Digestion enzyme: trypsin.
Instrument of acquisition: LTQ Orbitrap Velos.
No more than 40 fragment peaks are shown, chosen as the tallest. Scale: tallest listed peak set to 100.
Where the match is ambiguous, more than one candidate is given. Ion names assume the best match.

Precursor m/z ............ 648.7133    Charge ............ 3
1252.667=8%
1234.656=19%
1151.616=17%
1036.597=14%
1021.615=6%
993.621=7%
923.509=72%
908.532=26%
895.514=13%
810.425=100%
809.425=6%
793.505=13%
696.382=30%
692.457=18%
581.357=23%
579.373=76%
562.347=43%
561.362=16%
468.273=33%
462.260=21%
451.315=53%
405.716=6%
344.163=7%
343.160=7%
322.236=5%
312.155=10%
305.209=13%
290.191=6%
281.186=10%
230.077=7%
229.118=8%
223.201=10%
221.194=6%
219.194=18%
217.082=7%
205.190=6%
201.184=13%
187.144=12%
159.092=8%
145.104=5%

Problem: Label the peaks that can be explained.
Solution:
217.082  int. DT
229.118  int. ID
230.077  int. DN
290.191  y2++
305.209  tag ion
343.160  int. IDN
451.315  y1
468.273  b1
561.362  y2-H2O
562.347  y2-NH3
579.373  y2
581.357  b2
692.457  y3
696.382  b3
793.505  y4
810.425  b4
895.514  a5
908.532  y5
923.509  b5
1021.615  y6
1036.597  b6
1151.616  b7
1234.656  b8-H2O
1252.667  b8

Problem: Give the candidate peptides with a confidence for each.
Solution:
- [+304.2054]-YIDNLLDTIQK[+304.2054] | 0.99

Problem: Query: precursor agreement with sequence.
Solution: Compared with the calculated m/z (648.7136), the error amounts to -0.4 ppm.